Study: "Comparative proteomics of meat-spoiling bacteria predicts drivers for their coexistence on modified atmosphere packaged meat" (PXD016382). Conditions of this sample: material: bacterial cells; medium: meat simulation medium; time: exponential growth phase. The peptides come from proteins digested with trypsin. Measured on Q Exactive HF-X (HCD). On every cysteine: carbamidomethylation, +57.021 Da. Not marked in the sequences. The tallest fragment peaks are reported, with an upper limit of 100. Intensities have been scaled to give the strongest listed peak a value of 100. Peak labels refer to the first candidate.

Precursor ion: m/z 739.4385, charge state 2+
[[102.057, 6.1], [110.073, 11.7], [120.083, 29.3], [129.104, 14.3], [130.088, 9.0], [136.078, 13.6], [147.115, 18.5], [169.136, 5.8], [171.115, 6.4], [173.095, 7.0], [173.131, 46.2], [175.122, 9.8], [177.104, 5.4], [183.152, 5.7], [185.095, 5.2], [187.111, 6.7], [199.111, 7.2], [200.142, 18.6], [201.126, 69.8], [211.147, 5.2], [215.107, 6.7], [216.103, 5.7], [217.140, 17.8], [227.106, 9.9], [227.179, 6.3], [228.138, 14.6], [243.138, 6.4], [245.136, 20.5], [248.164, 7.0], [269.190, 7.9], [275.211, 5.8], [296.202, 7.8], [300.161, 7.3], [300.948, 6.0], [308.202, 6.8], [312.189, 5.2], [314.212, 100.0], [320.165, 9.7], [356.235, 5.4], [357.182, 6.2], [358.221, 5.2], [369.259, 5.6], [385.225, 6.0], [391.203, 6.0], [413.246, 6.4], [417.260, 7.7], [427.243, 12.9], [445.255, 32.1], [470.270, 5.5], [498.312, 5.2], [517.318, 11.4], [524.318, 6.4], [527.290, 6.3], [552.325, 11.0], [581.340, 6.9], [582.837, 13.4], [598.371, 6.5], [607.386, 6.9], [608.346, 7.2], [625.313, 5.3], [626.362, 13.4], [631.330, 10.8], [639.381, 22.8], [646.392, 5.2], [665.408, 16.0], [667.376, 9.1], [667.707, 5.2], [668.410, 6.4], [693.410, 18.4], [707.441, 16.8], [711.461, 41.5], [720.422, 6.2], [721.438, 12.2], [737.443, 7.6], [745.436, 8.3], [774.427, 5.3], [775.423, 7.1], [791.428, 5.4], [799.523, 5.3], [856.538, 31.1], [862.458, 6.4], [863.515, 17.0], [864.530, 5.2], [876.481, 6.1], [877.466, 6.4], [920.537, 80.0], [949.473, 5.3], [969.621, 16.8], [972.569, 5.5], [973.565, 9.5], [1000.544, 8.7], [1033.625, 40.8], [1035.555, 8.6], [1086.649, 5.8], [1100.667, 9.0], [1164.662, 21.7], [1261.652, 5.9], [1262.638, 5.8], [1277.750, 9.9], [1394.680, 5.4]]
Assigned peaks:
147.115	y1 +K
275.211	y2 +K
693.410	y6
863.515	y8 +GI
920.537	y9 +G
1033.625	y10 +L
517.318	y10 2+
1164.662	y11 +M
582.837	y11 2+
1277.750	y12 +L
639.381	y12 2+
201.126	b2 +SI
314.212	b3 +L
445.255	b4 +M
129.104	y1-H2O
130.088	y1-NH3
856.538	y9-CH4SO
969.621	y10-CH4SO
1100.667	y11-CH4SO
296.202	b3-H2O
427.243	b4-H2O
173.131	a2
417.260	a4
707.441	p-CH4SO 2+
228.138	internal LGG
358.221	internal ILM
Call: SILMLGGIGTM(ox)LKK
Estimated probability: 99%
Mods: oxidation on M11
Theoretical neutral mass: 1476.8408 Da
Precursor mass error: +14.6 ppm
Share of listed intensity explained: 51%
Cleavages seen: 8 of 13
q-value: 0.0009